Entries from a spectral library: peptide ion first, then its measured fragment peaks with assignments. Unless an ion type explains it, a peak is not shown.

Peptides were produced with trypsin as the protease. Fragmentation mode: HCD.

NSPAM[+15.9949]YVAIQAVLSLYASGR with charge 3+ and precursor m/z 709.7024
  136.08 21 (imm Y)
  157.13 4 (int AI-CO)
  158.09 4 (y(1)-NH3)
  172.11 4 (int QA-CO)
  173.13 3 (int LS-CO)
  174.09 7 (a(2))
  175.12 10 (y(1))
  185.13 7 (int AI)
  200.10 10 (int QA)
  201.12 8 (int LS)
  202.08 9 (b(2))
  232.14 11 (y(2))
  242.15 15 (int IQ)
  299.17 4 (int QAV)
  302.15 4 (y(3)-NH3)
  313.19 10 (int AIQ)
  316.13 3 (int PAM[+15.9949])
  319.17 15 (y(3))
  390.21 24 (y(4))
  479.20 3 (int PAM[+15.9949]Y)
  553.27 68 (y(5))
  649.30 12 (int PAM[+15.9949]YVA)
  666.36 32 (y(6))
  753.39 100 (y(7))
  779.34 17 (b(7))
  832.37 8 (b(8)-H2O)
  833.35 24 (b(8)-NH3)
  850.38 39 (b(8))
  866.47 70 (y(8))
  946.44 8 (b(9)-NH3)
  963.46 15 (b(9))
  965.54 28 (y(9))
  1036.58 29 (y(10))
  1162.55 20 (b(11))
  1164.63 12 (y(11))
Reliability: high